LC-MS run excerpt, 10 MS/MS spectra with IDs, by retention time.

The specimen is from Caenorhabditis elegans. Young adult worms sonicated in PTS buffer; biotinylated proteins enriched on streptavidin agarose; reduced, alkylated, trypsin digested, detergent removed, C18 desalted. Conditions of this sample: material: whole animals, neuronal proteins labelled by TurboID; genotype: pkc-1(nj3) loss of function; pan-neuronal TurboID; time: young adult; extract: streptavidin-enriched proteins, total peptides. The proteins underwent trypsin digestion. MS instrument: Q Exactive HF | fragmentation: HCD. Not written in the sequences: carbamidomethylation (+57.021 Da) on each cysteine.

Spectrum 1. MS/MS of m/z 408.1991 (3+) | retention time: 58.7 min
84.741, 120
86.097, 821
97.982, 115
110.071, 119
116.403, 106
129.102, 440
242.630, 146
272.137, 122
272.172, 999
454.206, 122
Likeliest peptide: THQSLDGPDPR, highly likely
Annotated peaks:
272.17  y2
86.10  imm. L/I
242.63  y4^2+
454.21  b4
110.07  imm. H

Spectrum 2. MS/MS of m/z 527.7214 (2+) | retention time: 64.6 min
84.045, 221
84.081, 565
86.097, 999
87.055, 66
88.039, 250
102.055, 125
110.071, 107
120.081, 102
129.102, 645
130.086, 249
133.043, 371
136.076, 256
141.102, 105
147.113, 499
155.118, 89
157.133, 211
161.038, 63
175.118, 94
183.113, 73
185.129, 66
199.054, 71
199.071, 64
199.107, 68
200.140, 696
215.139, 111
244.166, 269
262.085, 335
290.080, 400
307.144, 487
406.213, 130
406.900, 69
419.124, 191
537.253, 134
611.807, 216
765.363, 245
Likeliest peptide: CEEVMVCK, almost certain
Annotated peaks:
129.10  y1-H2O
84.08  imm. K-NH3
147.11  y1
307.14  y2
290.08  b2
133.04  a1
262.09  a2
130.09  y1-NH3
765.36  y6
84.05  imm. E-H2O
419.12  b3
537.25  y4
406.21  y3
102.06  imm. E

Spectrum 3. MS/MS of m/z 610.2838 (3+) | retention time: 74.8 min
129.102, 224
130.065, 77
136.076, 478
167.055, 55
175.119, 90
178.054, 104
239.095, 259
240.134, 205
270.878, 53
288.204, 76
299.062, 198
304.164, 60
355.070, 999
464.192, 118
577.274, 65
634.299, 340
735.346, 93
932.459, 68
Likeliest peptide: EKIETDYGGTTGLCER, highly likely
Annotated peaks:
136.08  imm. Y
634.30  y5
240.13  b2-H2O
464.19  y3
735.35  y6
175.12  y1
577.27  y4
304.16  y2

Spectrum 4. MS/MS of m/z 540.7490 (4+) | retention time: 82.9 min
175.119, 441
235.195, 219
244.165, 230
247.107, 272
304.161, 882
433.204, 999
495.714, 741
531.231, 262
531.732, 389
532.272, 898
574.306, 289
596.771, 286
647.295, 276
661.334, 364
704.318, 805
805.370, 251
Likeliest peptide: NDAHGHFQTALYTGDVEER, highly likely
Annotated peaks:
433.20  y3
532.27  y4
304.16  y2
704.32  y6
495.71  b9-H2O^2+
175.12  y1
596.77  b11^2+
647.30  y5
531.23  b10-H2O^2+
805.37  y7

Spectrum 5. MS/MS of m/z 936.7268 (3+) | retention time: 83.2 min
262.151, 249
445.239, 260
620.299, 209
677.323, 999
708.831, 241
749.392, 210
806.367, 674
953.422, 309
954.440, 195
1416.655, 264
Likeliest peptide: VLHDLGNTTGEEDDDDEFEGQETSR, highly likely
Annotated peaks:
677.32  y6
806.37  y7
953.42  y8
262.15  y2
749.39  b7
620.30  y5

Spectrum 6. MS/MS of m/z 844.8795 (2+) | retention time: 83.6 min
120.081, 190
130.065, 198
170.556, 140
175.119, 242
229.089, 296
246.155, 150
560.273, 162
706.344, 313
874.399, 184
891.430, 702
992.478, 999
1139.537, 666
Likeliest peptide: FSADEFTGQSGSSAAAR, highly likely
Annotated peaks:
992.48  y11
891.43  y10
1139.54  y12
706.34  y8
175.12  y1
120.08  imm. F
874.40  y10-NH3
246.16  y2

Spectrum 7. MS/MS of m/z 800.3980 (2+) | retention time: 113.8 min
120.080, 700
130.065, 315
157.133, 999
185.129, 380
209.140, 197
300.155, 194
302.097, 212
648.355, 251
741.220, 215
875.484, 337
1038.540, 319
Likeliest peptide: LADDFYNLSTAELK, highly likely
Annotated peaks:
157.13  a2
120.08  imm. F
185.13  b2
875.48  y8
1038.54  y9
648.36  y6
302.10  ADD internal
300.16  b3

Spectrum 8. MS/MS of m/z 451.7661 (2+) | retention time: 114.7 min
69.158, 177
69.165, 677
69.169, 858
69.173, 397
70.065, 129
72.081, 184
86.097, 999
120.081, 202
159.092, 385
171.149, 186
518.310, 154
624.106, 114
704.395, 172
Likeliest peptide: VVWPVFR, highly likely
Annotated peaks:
159.09  imm. W
120.08  imm. F
171.15  a2
72.08  imm. V
704.40  y5
518.31  y4
70.07  imm. P

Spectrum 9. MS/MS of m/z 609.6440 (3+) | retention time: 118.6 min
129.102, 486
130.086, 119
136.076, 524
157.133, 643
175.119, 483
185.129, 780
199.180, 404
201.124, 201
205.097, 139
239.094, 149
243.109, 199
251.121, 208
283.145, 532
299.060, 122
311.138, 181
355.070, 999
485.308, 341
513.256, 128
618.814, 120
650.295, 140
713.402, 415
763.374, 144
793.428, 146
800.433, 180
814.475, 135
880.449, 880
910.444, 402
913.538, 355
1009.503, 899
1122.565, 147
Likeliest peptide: LAMFGANIESFEDVKR, highly likely
Annotated peaks:
1009.50  y8
880.45  y7
185.13  b2
157.13  a2
175.12  y1
243.11  GAN internal
1122.57  y9
793.43  y6
618.81  y10^2+

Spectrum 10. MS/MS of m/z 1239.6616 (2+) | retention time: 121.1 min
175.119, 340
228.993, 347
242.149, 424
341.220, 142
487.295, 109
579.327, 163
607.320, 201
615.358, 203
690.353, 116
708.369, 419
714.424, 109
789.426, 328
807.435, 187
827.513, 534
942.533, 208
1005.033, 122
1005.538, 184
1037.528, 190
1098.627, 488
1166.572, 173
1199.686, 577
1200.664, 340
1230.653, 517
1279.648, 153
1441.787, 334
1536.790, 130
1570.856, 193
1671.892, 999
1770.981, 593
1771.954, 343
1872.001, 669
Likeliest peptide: LQVEHTVTEEITGVDLVQAQIR, almost certain
Annotated peaks:
1671.89  y15
1872.00  y17
1770.98  y16
1199.69  y11
827.51  y7
1230.65  precursor-H2O^2+
1098.63  y10
242.15  b2
708.37  b6
175.12  y1
1441.79  y13
789.43  b7-H2O
942.53  y8
615.36  y5
607.32  b5
1570.86  y14
1037.53  b9
807.44  b7
1005.54  y18^2+ 13C
1166.57  b10
579.33  a5
1279.65  b11
341.22  b3
1536.79  b14
1005.03  y18^2+
690.35  b6-H2O
714.42  y6
487.30  y4